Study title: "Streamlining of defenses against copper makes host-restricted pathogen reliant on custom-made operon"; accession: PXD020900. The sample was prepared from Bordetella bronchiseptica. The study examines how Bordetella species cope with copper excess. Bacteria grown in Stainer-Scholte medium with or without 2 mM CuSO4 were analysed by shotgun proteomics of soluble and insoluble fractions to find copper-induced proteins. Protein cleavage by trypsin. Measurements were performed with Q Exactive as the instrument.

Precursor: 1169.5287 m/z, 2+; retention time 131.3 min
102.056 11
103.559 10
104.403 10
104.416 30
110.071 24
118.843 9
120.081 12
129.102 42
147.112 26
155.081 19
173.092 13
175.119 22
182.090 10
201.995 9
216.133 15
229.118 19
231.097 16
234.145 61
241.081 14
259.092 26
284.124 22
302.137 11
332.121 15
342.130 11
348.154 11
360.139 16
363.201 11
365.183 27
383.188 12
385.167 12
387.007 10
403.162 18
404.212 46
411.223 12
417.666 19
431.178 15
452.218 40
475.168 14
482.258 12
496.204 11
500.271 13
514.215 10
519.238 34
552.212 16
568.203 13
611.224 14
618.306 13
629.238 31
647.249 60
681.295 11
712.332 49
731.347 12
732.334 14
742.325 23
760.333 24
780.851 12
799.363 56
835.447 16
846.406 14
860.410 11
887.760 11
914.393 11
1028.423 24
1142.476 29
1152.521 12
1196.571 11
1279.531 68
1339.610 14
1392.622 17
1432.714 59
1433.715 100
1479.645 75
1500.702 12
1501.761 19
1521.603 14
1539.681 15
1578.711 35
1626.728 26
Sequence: ATEETDIVSLHNNDSPYSMSK, probability 99%
PTMs: none
Molecular formula: C97H152N26O39S
Error: -0.1 ppm
Matched intensity: 61%
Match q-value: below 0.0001
Protein match: 3-beta hydroxysteroid dehydrogenase/isomerase family protein (L490_4997, A0ABR4RFC8)
Taxon: Bordetella bronchiseptica
Fragment annotation: 102.056 -> Imm-E | 110.071 -> Imm-H | 129.102 -> y1-H2O | 147.112 -> y1 | 155.081 -> b2-H2O | 173.092 -> b2 | 216.133 -> y2-H2O | 229.118 -> internal DI | 231.097 -> internal TE | 234.145 -> y2 | 241.081 -> internal EE-H2O | 259.092 -> internal EE | 284.124 -> b3-H2O | 302.137 -> b3 | 342.130 -> internal TEE-H2O | 348.154 -> y3-NH3 | 360.139 -> internal TEE | 365.183 -> y3 | 431.178 -> b4 | 452.218 -> y4 | 475.168 -> internal EETD | 514.215 -> b5-H2O | 629.238 -> b6-H2O | 647.249 -> b6 | 712.332 -> y6 | 732.334 -> a7 | 742.325 -> b7-H2O | 760.333 -> b7 | 780.851 -> y14-H2O++ | 799.363 -> y7 | 846.406 -> y15++ | 914.393 -> y8 | 1028.423 -> y9 | 1142.476 -> y10 | 1196.571 -> b11 | 1279.531 -> y11 | 1392.622 -> y12 | 1479.645 -> y13 | 1539.681 -> b14 | 1578.711 -> y14 | 1626.728 -> b15